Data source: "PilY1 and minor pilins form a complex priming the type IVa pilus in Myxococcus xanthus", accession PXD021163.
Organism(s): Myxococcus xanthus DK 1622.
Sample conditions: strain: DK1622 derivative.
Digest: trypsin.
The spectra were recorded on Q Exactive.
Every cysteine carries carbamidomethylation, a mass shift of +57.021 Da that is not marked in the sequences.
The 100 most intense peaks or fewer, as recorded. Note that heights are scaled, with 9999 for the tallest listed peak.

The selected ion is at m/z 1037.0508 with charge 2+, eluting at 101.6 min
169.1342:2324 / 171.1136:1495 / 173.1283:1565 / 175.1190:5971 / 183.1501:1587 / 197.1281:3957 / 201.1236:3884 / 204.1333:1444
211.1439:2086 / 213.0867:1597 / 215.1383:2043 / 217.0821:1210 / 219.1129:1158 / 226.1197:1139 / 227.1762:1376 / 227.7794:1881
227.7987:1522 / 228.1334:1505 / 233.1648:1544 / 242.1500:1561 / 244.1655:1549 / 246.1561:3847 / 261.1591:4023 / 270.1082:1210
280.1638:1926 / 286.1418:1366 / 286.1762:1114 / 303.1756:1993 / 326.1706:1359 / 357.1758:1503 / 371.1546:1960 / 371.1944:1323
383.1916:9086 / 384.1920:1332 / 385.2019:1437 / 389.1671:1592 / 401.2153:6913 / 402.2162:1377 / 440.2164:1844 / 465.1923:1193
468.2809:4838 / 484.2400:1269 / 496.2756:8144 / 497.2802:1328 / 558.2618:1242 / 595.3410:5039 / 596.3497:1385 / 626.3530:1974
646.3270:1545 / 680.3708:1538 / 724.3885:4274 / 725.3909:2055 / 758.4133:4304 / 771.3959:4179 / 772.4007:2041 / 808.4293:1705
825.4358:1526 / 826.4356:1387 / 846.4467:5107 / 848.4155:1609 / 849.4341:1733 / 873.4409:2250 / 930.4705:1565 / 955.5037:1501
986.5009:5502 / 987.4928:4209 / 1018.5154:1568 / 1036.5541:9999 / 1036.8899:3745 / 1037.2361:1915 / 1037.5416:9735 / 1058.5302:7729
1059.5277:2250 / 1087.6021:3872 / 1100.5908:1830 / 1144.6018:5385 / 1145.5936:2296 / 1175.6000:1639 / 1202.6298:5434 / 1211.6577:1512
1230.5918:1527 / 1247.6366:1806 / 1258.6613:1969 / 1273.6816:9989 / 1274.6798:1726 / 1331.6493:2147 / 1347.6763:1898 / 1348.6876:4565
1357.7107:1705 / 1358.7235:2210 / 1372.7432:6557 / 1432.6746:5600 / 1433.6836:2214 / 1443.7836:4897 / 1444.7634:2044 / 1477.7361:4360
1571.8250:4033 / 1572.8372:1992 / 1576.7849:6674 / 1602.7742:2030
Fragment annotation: y12 (1273.68) | y13 (1372.74) | y1 (175.12) | y11 (1202.63) | y14 (1443.78) | y15 (1571.83) | y10 (1087.60) | y2 (246.16) | y3 (303.18) | y15 iso1 (1572.84) | b4-H2O (371.15) | y12 iso1 (1274.68) | b4 (389.17) | int AVA (242.15) | int AVAD (357.18) | int VAD (286.14) | b5-H2O (484.24) | b2 (217.08) | b3-H2O (270.11) | int ATL (286.18)
Putative peptide: DTATLQAVADTTDILQIGAR (0.90)
Precursor mass error: +5.8 ppm | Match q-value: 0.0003 | Observed mass: 2072.087 Da